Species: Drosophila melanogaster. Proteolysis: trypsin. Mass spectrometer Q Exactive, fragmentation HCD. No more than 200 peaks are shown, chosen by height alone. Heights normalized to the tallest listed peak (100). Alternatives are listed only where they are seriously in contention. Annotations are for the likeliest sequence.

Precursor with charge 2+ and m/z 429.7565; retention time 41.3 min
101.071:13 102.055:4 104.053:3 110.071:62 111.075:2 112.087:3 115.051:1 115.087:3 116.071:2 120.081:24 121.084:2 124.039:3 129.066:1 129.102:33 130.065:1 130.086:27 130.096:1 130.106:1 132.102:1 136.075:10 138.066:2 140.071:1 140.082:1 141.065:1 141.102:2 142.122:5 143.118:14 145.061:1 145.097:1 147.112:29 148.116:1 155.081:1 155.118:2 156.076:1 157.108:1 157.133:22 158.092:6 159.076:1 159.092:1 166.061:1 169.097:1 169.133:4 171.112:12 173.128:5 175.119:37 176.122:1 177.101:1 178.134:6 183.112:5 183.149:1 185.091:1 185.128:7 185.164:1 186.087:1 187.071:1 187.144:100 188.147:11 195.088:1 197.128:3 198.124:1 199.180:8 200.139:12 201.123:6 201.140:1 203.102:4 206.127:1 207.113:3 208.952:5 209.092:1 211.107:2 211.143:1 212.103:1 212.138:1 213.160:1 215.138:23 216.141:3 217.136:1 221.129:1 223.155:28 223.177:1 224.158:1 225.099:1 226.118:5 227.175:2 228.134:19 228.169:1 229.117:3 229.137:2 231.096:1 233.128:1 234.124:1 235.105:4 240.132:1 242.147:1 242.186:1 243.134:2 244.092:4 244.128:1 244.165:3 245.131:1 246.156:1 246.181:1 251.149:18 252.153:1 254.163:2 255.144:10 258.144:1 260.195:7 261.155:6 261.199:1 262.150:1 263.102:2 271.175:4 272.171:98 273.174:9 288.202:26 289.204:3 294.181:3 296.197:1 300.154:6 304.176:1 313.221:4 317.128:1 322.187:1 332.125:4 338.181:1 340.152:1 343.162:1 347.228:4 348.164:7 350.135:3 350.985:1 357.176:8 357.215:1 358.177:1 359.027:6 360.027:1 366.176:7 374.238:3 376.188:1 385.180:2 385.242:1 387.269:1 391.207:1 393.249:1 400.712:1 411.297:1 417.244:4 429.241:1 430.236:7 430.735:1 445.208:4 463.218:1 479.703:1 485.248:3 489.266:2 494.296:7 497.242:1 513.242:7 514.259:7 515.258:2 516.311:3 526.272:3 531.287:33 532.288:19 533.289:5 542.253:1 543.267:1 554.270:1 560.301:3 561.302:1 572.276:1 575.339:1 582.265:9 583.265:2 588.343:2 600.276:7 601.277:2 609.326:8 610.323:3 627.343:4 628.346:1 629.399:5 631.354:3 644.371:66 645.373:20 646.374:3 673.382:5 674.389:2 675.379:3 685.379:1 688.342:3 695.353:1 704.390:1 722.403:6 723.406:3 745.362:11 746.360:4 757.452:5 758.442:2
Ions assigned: y_1 +R (175.119), y_2 +I (288.202), y_3 +E (417.244), y_4 +N (531.287), y_5 +I (644.371), y_6 +L (757.452), b_2 +TL (215.138), y_1-H2O (157.108), y_1-NH3 (158.092), y_2-NH3 (271.175), y_4-NH3 (514.259), y_5-NH3 (627.343), b_2-H2O (197.128), a_2 (187.144), internal INE (357.176), imm(E) (102.055), imm(R-NH3) (112.087), y_1 isotope (176.122), a_2 isotope (188.147), b_2 isotope (216.141), y_2 isotope (289.204), internal INE isotope (358.177), y_4-NH3 isotope (515.258), y_4 isotope (532.288), y_4 2nd isotope (533.289), y_5-NH3 isotope (628.346), y_5 isotope (645.373), y_5 2nd isotope (646.374)
ID: TLINEIR
ID confidence: confident, 98%
Other possibilities: n/a
PTMs: none
Formula: C37H67N11O12
Precursor mass error: +1.6 ppm
Explained intensity: 33%
Cleavages seen: 6 of 6
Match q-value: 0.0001
Observed mass: 857.498 Da